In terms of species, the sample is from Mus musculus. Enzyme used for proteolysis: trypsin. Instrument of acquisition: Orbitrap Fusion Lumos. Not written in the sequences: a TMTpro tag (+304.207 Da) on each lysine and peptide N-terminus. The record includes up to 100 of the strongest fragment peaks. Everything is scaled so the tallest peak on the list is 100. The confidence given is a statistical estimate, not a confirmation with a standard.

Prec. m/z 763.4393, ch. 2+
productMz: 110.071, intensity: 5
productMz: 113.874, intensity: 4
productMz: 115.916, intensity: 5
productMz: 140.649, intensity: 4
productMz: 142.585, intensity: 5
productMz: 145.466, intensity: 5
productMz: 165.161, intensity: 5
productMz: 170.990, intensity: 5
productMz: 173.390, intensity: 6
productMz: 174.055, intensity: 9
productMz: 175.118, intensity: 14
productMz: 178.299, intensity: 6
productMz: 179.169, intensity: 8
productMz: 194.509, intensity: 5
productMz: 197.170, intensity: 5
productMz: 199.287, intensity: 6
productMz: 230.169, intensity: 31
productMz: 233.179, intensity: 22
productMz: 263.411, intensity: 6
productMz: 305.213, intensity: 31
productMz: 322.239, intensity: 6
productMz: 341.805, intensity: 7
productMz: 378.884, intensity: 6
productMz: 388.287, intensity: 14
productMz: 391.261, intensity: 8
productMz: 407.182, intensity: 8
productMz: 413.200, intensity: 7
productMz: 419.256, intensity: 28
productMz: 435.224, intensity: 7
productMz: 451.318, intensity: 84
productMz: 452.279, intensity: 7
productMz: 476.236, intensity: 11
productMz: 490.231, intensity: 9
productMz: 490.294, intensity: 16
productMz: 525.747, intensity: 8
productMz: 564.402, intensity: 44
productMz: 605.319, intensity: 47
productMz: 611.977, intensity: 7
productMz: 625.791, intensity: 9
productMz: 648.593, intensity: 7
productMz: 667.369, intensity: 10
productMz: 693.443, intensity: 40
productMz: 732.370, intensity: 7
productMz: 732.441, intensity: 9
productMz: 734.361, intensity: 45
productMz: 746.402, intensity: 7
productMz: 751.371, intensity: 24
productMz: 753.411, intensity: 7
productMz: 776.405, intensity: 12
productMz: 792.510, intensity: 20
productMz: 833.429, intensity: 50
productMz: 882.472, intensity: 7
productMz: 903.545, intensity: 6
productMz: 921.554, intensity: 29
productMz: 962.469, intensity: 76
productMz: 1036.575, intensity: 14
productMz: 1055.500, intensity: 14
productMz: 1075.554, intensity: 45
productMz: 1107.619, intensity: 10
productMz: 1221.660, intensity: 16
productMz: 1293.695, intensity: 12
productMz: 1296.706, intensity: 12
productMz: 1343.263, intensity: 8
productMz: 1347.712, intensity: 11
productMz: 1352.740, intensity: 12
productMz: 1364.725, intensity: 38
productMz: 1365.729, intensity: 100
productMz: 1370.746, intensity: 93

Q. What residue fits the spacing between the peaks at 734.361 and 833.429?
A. Peak-to-peak difference 99.068; matches valine (V), residue mass 99.068.

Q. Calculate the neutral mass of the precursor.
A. Evaluating 2 × (m/z − 1.00728) gives 1524.864 Da.

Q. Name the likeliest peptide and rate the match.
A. NADEVELK
How sure: 99%

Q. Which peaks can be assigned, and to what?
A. [(451.318, "y1"), (564.402, "y2"), (693.443, "y3"), (792.510, "y4"), (921.554, "y5"), (1036.575, "y6"), (1107.619, "y7"), (419.256, "b1"), (490.294, "b2"), (605.319, "b3"), (734.361, "b4"), (833.429, "b5"), (962.469, "b6"), (1075.554, "b7"), (903.545, "y5-H2O"), (452.279, "y5-H2O^2"), (391.261, "a1"), (305.213, "whole tag")]

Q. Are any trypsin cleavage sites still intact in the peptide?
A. None present.

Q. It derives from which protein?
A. Collagen alpha-1(XII) chain (Col12a1, Q60847), residues 1337 to 1344.

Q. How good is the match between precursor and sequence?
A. Computed m/z 763.4395, giving -0.3 ppm error.